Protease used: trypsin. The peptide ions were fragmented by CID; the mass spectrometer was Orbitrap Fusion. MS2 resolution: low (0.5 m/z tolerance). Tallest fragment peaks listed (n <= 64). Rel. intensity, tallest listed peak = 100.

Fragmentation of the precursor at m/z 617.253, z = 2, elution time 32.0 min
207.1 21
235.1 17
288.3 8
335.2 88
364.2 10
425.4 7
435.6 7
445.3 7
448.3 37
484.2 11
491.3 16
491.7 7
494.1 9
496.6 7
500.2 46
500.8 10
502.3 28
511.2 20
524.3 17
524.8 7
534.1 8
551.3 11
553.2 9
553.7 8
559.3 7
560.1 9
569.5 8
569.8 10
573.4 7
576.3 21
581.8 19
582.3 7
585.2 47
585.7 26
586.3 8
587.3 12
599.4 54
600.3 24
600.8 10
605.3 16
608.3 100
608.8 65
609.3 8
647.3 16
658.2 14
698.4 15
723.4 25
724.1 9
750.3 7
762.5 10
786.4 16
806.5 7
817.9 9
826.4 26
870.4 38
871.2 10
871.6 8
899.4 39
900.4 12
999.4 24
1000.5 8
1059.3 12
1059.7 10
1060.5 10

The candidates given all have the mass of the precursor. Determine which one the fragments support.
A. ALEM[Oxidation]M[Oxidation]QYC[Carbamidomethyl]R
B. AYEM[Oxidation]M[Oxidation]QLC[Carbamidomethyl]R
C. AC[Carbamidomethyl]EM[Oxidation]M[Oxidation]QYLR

Candidate B: AYEM[Oxidation]M[Oxidation]QLC[Carbamidomethyl]R.

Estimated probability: 99%
Assignments: {"y2": 335.2, "y3": 448.3, "y4": 576.3, "y5": 723.4, "y6": 870.4, "y6(2+)": 435.6, "y7": 999.4, "y7(2+)": 500.2, "y8(2+)": 581.8, "b2": 235.1, "b3": 364.2, "b4": 511.2, "b5": 658.2, "b6": 786.4, "b7": 899.4, "b8": 1059.3, "y4-NH3": 559.3, "a2": 207.1, "precursor-H2O(2+)": 608.3, "b7 M+1": 900.4, "y7 M+1": 1000.5}